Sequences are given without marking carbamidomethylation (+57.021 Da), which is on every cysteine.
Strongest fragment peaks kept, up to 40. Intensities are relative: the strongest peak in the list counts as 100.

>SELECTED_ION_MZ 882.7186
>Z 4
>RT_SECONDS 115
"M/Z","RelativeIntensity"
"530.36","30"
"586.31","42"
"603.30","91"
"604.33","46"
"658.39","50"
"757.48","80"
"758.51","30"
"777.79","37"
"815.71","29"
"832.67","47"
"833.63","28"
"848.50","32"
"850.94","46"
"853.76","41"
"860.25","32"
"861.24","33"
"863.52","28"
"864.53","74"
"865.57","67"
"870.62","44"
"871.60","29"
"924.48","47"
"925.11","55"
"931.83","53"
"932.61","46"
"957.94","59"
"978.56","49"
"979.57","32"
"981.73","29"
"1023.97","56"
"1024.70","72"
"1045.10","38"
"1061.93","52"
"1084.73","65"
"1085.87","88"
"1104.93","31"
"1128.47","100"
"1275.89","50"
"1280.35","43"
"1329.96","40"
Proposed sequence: AIAHALDNTAPAVDGIDSDLQNKIDVIVQALAGAK
Confidence: 90%
Modifications: none
Calculated monoisotopic mass: 3526.8631 Da
Precursor error: -5.1 ppm
Matched intensity: 39%
Order not fixed by the main ion series: A1-A10, P11-D19, L20-Q21, N22-I24, A30-L31, A32-K35
Peak annotations:
530.36  y6
658.39  y7
757.48  y8
758.51  y8 iso1
815.71  b24 3+
850.94  y25 3+
870.62  y9
871.60  y9 iso1
924.48  b19 2+
978.56  b10
979.57  b10 iso1
1045.10  b21 2+
1061.93  b31 3+
1084.73  y11
1275.89  y25 2+
1280.35  b25 2+
1329.96  b26 2+

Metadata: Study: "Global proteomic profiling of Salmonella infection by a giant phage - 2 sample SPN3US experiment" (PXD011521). The study profiles the proteome of Salmonella enterica serovar Typhimurium cells infected with the giant phage SPN3US. It compares them with an uninfected culture at 20 minutes post infection. Each sample's gel lane was cut into six slices that were analysed separately. Protease used: trypsin. The peptides were measured on LTQ Orbitrap Velos. MS2 resolution: low (0.5 m/z tolerance).